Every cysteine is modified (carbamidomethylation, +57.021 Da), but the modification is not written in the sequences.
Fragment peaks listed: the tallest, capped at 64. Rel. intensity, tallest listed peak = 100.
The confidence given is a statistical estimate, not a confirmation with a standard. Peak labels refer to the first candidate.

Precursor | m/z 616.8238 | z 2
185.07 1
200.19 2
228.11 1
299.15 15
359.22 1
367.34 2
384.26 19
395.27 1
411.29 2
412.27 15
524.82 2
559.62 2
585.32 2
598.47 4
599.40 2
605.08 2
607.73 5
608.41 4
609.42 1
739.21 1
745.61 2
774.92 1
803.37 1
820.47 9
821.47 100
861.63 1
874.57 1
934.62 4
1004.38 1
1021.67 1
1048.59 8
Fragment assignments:
359.22 y3 +FGK[Label:13C(6)15N(2)]
821.47 y7
411.29 y7^2+
934.62 y8 +I
1048.59 y9 +N
299.15 b3 +LAN
412.27 b4 +I
395.27 b4-NH3
384.26 a4
607.73 precursor-H2O^2+
Candidate peptides:
1) LANIPDSYFGK[Label:13C(6)15N(2)], confident
PTMs: a heavy SILAC label on K11
Calculated mass: 1231.6328 Da
Explained intensity: 80%
Bond coverage: 4 of 10
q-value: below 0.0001
Source protein: Aminotransferase (NWMN_2460, A0A0H3KF73)
Protein positions: 6-16
Taxon: Staphylococcus aureus
Residues the ladder does not order: L1-A2, P5-Y8, F9-K11

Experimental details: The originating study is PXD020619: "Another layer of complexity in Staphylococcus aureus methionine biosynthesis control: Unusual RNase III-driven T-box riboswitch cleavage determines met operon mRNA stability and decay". The sample comes from Staphylococcus aureus subsp. aureus str. Newman. Enzyme used for proteolysis: trypsin. Fragments were measured at unit resolution, so match them within 0.5 m/z.